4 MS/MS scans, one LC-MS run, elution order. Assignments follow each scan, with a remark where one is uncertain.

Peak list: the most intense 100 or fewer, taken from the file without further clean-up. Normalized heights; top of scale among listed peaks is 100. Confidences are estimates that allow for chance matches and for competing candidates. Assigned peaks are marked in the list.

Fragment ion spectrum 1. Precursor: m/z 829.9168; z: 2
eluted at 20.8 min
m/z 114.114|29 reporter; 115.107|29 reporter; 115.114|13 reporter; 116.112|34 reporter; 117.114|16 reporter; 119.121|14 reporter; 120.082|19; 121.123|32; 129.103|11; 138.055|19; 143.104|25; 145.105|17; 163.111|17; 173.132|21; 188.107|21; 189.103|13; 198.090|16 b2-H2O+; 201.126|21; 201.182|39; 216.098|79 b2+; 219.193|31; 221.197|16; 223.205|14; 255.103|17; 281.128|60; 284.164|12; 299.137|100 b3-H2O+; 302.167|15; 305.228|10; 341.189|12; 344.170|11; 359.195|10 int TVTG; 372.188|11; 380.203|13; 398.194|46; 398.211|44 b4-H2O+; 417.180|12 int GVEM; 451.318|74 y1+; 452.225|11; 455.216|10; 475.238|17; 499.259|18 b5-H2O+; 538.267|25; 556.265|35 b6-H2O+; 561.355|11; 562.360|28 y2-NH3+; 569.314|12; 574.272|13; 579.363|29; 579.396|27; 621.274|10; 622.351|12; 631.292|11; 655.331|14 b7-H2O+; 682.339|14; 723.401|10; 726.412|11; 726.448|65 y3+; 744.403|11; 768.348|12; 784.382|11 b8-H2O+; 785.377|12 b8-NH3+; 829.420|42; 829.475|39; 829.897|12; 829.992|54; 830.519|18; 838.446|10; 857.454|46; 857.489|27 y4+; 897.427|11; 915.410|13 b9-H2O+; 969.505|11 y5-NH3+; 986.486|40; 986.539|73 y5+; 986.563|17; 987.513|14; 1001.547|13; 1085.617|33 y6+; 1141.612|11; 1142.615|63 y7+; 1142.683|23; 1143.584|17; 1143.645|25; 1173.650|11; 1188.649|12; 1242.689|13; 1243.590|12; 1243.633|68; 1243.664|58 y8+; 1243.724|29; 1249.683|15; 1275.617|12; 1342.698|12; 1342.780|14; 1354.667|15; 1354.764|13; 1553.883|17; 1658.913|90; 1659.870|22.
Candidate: NTTVTGVEMFQK[iTRAQ8plex] (prob. 0.99)
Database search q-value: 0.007
Protein match: Elongation factor Tu (Ahy_B03g068713, A0A445AB33)

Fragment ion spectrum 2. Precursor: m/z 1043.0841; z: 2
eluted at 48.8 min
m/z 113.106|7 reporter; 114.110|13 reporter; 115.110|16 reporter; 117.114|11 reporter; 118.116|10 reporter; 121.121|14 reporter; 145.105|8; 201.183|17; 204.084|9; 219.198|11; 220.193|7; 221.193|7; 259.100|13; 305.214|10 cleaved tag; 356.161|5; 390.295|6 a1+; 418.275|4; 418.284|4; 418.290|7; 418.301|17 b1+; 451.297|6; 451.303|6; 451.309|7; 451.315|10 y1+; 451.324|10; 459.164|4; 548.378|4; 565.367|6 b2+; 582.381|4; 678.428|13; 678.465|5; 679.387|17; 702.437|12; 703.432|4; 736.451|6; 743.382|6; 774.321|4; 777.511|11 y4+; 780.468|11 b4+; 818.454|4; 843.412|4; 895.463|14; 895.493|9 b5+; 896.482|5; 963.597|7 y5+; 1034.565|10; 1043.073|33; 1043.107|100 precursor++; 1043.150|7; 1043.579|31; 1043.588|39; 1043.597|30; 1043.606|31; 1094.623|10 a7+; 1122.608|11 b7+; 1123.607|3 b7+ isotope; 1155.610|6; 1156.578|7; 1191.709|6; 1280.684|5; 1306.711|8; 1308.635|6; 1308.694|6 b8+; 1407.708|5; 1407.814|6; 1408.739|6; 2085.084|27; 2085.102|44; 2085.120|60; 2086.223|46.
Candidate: [iTRAQ8plex]-IFNTN[Deamidated]NLWVNLK[iTRAQ8plex] (prob. 0.75) or [iTRAQ8plex]-IFNTNN[Deamidated]LWVNLK[iTRAQ8plex] (prob. 0.15)
The site of the modification is ambiguous.

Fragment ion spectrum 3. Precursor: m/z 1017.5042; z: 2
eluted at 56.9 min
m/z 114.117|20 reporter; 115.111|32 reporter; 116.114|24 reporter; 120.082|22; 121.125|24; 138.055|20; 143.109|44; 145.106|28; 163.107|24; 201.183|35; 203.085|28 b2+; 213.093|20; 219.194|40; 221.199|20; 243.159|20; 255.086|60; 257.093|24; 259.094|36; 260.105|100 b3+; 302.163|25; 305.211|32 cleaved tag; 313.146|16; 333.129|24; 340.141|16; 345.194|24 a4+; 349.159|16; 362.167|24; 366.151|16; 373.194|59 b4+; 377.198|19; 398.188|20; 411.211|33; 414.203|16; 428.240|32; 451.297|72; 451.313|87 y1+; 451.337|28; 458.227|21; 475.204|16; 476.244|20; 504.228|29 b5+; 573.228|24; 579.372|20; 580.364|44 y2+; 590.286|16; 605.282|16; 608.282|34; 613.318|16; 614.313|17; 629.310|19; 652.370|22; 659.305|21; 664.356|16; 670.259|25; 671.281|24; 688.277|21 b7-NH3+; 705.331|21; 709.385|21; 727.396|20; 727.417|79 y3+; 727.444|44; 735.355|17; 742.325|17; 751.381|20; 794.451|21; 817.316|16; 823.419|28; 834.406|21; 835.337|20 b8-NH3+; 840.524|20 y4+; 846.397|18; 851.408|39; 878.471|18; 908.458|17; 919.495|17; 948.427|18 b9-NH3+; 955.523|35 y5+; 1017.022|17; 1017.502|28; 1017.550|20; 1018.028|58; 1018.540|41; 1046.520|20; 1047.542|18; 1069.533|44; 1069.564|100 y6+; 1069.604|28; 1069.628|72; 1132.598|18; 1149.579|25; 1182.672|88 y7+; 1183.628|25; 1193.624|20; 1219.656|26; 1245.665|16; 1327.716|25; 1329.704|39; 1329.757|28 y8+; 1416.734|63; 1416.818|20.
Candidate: AMGIMNSFINDIFEK[iTRAQ8plex] (prob. 0.99)
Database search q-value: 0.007

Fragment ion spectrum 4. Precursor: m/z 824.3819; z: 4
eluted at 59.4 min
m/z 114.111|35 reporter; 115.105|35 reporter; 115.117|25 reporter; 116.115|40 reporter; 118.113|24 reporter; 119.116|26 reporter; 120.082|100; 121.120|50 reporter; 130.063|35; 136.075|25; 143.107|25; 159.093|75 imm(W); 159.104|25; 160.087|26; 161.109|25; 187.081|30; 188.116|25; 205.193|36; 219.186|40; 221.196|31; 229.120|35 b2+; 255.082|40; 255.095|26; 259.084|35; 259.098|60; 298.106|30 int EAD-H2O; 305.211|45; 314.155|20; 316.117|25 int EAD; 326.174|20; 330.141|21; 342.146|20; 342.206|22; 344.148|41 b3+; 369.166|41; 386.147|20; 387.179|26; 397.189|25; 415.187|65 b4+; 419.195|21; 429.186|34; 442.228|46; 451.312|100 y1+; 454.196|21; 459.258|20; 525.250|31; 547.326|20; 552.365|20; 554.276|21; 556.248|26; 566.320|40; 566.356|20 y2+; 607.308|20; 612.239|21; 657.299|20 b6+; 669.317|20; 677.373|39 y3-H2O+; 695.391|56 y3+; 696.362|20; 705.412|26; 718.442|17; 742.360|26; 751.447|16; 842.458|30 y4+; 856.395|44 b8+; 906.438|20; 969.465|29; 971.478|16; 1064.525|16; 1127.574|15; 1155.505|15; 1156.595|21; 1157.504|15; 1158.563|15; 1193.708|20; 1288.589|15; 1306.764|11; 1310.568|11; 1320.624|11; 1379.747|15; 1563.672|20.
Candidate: IDDAIEQAIQWLDANQLAEADEFEDK[iTRAQ8plex] (prob. 0.90)
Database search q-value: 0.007
Protein match: Heat shock cognate 70 kDa protein (Ahy_A04g017187, A0A445DA98)

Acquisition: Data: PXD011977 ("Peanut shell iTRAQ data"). Organism of origin: Arachis hypogaea. Recorded for this sample: run type: fraction series; material: shell; extract: high-pH reversed-phase peptide fraction; itraq channels: mixed treatment conditions. The digesting enzyme was trypsin. Which instrument? TripleTOF 5600.